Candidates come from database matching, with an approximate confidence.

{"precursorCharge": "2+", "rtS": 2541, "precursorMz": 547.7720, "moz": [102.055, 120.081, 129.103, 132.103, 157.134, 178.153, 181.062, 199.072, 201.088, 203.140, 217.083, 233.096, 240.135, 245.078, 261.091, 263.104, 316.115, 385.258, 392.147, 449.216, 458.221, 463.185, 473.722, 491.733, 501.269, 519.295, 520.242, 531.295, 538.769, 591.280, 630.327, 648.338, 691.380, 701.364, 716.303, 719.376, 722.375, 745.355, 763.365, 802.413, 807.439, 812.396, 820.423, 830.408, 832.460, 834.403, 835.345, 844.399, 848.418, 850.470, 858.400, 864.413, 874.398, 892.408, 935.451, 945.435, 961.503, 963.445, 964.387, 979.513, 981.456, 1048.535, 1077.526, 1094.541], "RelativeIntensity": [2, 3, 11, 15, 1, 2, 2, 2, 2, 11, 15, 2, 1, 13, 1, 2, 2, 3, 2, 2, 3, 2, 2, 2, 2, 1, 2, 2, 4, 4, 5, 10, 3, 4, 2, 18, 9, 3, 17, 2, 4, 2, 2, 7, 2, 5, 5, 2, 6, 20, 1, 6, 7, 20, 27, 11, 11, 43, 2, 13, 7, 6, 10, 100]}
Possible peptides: {"DEKKFDEAL": 0.99}
Modifications: none
Calculated monoisotopic mass: 1093.5292 Da
Cleavages seen: 8 of 8
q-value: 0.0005
Protein: ATP-dependent 6-phosphofructokinase, muscle type (PFKM, P08237)
Order not fixed by the main ion series: none
Ion assignments: 102.06 [imm. E] | 120.08 [imm. F] | 132.10 [y(1)] | 201.09 [EA internal] | 203.14 [y(2)] | 217.08 [a(2)] | 245.08 [b(2)] | 263.10 [FD internal] | 316.12 [DEA internal] | 392.15 [FDE internal] | 463.19 [FDEA internal] | 501.27 [b(4)] | 519.30 [KKFD internal] | 520.24 [KFDE internal] | 538.77 [precursor-H2O++] | 630.33 [b(5)-H2O] | 648.34 [b(5)] | 722.38 [y(6)] | 745.36 [b(6)-H2O] | 763.37 [b(6)] | 832.46 [y(7)-H2O] | 850.47 [y(7)] | 864.41 [a(7)] | 874.40 [b(7)-H2O] | 892.41 [b(7)] | 935.45 [a(8)] | 945.44 [b(8)-H2O] | 961.50 [y(8)-H2O] | 963.45 [b(8)] | 979.51 [y(8)] | 1094.54 [precursor]

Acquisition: Species of origin: Homo sapiens. HLA class I complexes immunoprecipitated with W6/32 antibody, eluted with acetic acid, peptides separated on ProSwift RP-1S into two pooled fractions (even/odd), label-free, Orbitrap Fusion Lumos. Sample conditions: strain: HCT116; material: colon cancer cells. The peptides were measured without protease digestion. Analysis was carried out on Orbitrap Fusion Lumos.